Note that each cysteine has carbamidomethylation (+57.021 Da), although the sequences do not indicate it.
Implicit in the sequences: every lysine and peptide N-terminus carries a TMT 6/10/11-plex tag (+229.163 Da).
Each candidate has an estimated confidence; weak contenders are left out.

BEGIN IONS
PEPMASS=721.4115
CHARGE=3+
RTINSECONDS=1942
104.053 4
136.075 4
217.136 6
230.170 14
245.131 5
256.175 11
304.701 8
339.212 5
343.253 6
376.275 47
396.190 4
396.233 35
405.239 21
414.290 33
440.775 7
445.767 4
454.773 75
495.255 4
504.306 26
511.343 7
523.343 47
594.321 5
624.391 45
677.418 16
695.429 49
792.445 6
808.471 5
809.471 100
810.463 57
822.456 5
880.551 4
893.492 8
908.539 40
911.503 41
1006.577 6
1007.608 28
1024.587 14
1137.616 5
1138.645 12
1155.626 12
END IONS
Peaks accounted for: 376.275 is y1 +K | 523.343 is y2 +F | 624.391 is y3 +T | 911.503 is y6 +TDA | 1024.587 is y7 +L | 1155.626 is y8 +M | 343.253 is b1 +L | 414.290 is b2 +A | 511.343 is b3 +P | 695.429 is b5 +PS | 809.471 is b6 +N | 908.539 is b7 +V | 1007.608 is b8 +V | 1138.645 is b9 +M | 339.212 is y4-H2O^2+ | 893.492 is y6-H2O | 1006.577 is y7-H2O | 1137.616 is y8-H2O | 677.418 is b5-H2O | 792.445 is b6-NH3 | 217.136 is int(ML-CO) | 245.131 is int(ML) | 396.190 is int(PPSN) | 495.255 is int(PPSNV) | 594.321 is int(PPSNVV) | 104.053 is imm M | 230.170 is intact tag
Match: LAPPSNVVMLTDATFK 0.99
Molecular formula: C93[13C]8H166N20[15N]2O27S
Calculated mass: 2161.2223 Da
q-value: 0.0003
Source protein: protein disulfide-isomerase (CTHT_0065740, G0SGB6)
Taxon: Chaetomium thermophilum
Neutral mass: 2161.213 Da
Order not fixed by the main ion series: P4-S5, T11-A13

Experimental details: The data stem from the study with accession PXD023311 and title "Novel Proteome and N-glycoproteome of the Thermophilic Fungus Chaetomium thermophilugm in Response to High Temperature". The sample originates from Thermochaetoides thermophila. Conditions of this sample: strain: CGMCC 3.17990; material: mycelium; medium: CCM medium; time: 3 days growth; temperature: 30, 50 and 55 °C mixed in one TMT set; fraction: 18. Digestion of the proteins employed trypsin. Spectra from Q Exactive Plus, fragmentation method HCD.